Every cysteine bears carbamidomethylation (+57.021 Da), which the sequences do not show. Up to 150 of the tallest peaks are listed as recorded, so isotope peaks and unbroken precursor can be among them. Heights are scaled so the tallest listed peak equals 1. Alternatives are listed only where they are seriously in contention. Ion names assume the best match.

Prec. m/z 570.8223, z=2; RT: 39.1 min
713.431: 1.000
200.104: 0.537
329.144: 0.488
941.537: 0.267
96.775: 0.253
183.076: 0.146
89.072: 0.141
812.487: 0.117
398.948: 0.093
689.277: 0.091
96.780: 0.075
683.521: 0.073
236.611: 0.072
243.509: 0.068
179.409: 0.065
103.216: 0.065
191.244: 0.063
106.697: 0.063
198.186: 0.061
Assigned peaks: b2-NH3+ = 183.076 | b2+ = 200.104 | b3+ = 329.144 | y6+ = 713.431 | y7+ = 812.487 | y8+ = 941.537
Interpretation: AQEVPEAIRK
Estimated confidence: probable
Molecular formula: C49H85N15O16
Theoretical neutral mass: 1139.6299 Da
Precursor error: +0.2 ppm
Protein match: Small ribosomal subunit protein uS5 (rpsE, P21467)
Protein positions: 53-62
Taxon: Bacillus subtilis
Observed mass: 1139.630 Da

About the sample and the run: Organisms in this study: Escherichia coli and Bacillus subtilis subsp. subtilis 6051-HGW. Sample details: strain: ATCC 6051; material: cells; medium: Bacillus minimal medium with glucose; treatment: glucose-2-13C labeling; dose: 0% 13C2 glucose (natural abundance). Protein cleavage by trypsin. Spectra from Q Exactive Plus, fragmentation method HCD.